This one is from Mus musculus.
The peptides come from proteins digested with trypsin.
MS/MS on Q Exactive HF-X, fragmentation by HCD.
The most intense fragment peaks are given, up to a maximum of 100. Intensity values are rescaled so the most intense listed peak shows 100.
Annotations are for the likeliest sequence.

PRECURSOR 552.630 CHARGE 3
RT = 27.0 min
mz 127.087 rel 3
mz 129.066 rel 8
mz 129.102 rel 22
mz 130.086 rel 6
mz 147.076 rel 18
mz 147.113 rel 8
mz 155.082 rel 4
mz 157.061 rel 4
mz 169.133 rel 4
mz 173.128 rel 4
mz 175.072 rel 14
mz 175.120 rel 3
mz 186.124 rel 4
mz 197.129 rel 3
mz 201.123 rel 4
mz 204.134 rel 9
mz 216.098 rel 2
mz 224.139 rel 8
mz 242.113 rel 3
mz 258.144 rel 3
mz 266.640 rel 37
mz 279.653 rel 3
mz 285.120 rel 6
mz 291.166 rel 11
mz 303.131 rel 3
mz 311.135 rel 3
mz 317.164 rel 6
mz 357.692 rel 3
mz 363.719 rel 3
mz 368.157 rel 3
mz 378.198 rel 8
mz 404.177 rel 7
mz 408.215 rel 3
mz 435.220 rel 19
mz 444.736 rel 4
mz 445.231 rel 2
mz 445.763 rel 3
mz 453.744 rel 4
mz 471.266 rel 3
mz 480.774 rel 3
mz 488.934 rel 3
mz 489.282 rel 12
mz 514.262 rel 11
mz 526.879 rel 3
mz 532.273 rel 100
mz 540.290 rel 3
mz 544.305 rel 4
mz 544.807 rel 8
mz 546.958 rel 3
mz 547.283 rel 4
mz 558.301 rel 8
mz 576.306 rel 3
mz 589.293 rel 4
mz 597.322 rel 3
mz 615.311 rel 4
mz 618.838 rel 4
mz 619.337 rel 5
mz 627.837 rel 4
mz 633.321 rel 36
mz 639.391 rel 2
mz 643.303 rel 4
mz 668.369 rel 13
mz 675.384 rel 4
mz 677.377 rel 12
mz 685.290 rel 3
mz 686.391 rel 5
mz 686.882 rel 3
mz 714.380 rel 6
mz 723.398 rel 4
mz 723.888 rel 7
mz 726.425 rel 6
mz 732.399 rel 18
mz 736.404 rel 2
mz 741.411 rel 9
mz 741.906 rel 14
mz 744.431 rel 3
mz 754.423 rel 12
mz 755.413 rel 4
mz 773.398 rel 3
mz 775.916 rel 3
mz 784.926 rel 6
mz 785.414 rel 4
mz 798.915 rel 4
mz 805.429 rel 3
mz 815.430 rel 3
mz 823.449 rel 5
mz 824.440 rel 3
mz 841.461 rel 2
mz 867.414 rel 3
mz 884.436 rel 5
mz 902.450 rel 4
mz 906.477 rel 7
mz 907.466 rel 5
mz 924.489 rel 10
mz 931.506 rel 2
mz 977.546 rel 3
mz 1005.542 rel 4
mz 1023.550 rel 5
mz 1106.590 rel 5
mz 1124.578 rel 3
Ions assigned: y1 147.113, y2 204.134, y3 291.166, y4 378.198, y5 435.220, y6 532.273, y6++ 266.640, y7 633.321, y7++ 317.164, y8 732.399, y9 815.430, y9++ 408.215, y10 902.450, y13++ 627.837, y14++ 677.377, y15++ 741.411, y16++ 784.926, b2 175.072, b3 303.131, b5 558.301, b5++ 279.653, b7 754.423, b8 841.461, b9 924.489, b10 1023.550, y1-H2O 129.102, y1-NH3 130.086, y2-H2O 186.124, y6-H2O 514.262, y7-H2O 615.311, y8-H2O 714.380, y8-H2O++ 357.692, y13-H2O++ 618.838, y13-NH3++ 619.337, y14-H2O++ 668.369, y16-H2O++ 775.916, b2-H2O 157.061, b3-H2O 285.120, b5-H2O 540.290, b7-H2O 736.404, b8-H2O 823.449, b9-H2O 906.477, b9-NH3 907.466, b9-H2O++ 453.744, b10-H2O 1005.542, b11-H2O 1106.590, a2 147.076, a7 726.425, prec-NH3+++ 546.958, internal PG-CO 127.087, internal PG 155.082, internal PV-CO 169.133, internal VT-CO 173.128, internal PV 197.129, internal VT 201.123, internal SQ 216.098, internal PGS 242.113, internal SQVR 471.266, y15++ 13C 741.906
Best candidate: SSQVRPVST(-h2o)VTPGSSGK (65%); alternatively SSQVRPVS(-h2o)TVTPGSSGK (25%)
Organism: Mus musculus